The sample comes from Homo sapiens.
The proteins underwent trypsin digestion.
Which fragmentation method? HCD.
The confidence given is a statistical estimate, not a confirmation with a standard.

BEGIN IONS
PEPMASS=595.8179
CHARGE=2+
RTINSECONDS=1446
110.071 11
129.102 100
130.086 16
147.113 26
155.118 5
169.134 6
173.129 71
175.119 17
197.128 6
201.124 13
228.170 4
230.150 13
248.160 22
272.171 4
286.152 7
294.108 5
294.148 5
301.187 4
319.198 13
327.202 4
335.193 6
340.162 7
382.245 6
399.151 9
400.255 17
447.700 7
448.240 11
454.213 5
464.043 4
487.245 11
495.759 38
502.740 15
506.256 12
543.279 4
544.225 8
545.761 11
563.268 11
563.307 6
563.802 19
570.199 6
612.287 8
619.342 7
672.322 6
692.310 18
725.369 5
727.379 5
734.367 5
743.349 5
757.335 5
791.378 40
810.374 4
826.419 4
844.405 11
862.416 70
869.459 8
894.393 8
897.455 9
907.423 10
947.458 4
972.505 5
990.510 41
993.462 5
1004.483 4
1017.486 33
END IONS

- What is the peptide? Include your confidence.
  TVKAVEDEATK
Estimated probability: 99%

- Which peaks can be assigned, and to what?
  y1-H2O (129.10); y1-NH3 (130.09); y1 (147.11); a2 (173.13); b2 (201.12); internal-VK (228.17); y2-H2O (230.15); y2 (248.16); y3-H2O (301.19); y3 (319.20); b4-H2O (382.25); b4 (400.26); y4 (448.24); y9-NH3++ (487.25); y9++ (495.76); y5 (563.27); y6 (692.31); y7 (791.38); y8-H2O (844.41); y8 (862.42); y9-H2O (972.51); y9 (990.51)

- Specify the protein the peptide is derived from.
  Talin-1 (TLN1, Q9Y490), residues 2131 to 2141.